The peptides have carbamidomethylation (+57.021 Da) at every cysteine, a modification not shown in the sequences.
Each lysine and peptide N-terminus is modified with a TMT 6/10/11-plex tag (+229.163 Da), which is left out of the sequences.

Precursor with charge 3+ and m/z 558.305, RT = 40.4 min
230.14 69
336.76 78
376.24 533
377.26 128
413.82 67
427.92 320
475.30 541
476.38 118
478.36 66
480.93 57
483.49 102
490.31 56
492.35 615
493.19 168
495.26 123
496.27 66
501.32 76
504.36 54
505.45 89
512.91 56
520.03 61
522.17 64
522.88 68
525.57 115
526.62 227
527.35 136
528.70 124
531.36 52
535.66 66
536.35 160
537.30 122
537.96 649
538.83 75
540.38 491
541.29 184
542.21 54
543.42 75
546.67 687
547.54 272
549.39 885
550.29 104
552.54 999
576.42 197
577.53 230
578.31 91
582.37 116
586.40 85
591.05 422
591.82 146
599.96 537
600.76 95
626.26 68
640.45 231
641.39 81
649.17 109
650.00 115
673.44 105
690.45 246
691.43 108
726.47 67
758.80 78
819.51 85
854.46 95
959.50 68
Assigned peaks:
376.24  y1
377.26  y1 iso1
427.92  b6 2+
475.30  y2
476.38  y2 iso1
492.35  b7 2+
495.26  b2
540.38  b8-H2O 2+
546.67  y8 2+
549.39  b8 2+
552.54  precursor-H2O 3+
576.42  y3
582.37  b3
599.96  b9 2+
640.45  b10-H2O 2+
649.17  b10 2+ or y10-H2O 2+
690.45  y4
691.43  y4 iso1
726.47  b5
819.51  y5
854.46  b6
Possible peptides:
* QHSSGQENTVK, probability 99%
Modifications: only the fixed ones
Molecular formula: C64[13C]8H119N19[15N]2O24
Theoretical neutral mass: 1671.8946 Da
Matched intensity: 58%
Protein match: Zinc finger protein Rlf (RLF, Q13129)
Position in protein: 1730-1740
Observed mass: 1671.893 Da
Residues the ladder does not order: Q1-H2, S4-G5

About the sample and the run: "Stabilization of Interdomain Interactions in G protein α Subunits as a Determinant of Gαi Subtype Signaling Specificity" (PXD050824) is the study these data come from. Sample: Homo sapiens. Digested with trypsin. Fragmentation: CID; instrument: Orbitrap Fusion. Fragment masses are of low resolution, good to about 0.5 m/z.